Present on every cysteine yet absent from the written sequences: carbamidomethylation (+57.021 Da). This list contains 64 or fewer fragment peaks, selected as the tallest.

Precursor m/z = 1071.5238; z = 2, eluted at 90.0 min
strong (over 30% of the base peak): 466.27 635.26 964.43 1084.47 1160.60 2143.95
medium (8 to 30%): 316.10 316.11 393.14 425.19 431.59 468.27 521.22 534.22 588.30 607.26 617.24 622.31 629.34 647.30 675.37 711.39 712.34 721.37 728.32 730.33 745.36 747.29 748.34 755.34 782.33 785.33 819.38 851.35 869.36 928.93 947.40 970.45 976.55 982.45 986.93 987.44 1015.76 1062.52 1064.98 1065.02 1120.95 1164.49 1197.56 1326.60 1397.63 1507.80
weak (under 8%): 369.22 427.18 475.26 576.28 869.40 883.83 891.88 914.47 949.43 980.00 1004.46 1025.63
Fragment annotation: 369.22 is y3; 393.14 is b3; 466.27 is y4; 521.22 is internal-YDLE; 607.26 is a5; 629.34 is y5; 635.26 is b5; 782.33 is b6; 851.35 is b7-H2O; 869.36 is b7; 964.43 is b8-H2O; 982.45 is b8; 1062.52 is precursor-H2O²⁺; 1160.60 is y10; 1507.80 is y13
Leading candidate: NYDLEFSLPLGTYYPPPR 90%
Modified residues: none; Molecular formula: C102H144N22O29; Monoisotopic mass: 2141.0470 Da; Bond coverage: 8 of 17; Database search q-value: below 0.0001; Observed mass: 2141.033 Da

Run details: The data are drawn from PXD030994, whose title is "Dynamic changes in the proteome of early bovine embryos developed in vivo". Organism of origin: Bos taurus. Embryo pools lysed, reduced, alkylated and Trypsin/LysC digested with PreOmics iST kit; one embryo-equivalent (~300 ng) on Aurora C18 nanoLC column, 120 min gradient, timsTOF Pro DDA-PASEF; spectral counting quantification. Recorded for this sample: strain: Holstein (donor dams); material: pooled embryos; setting: developed in vivo; time: blastocyst. Proteins were cut into peptides with trypsin. Acquisition instrument: timsTOF Pro.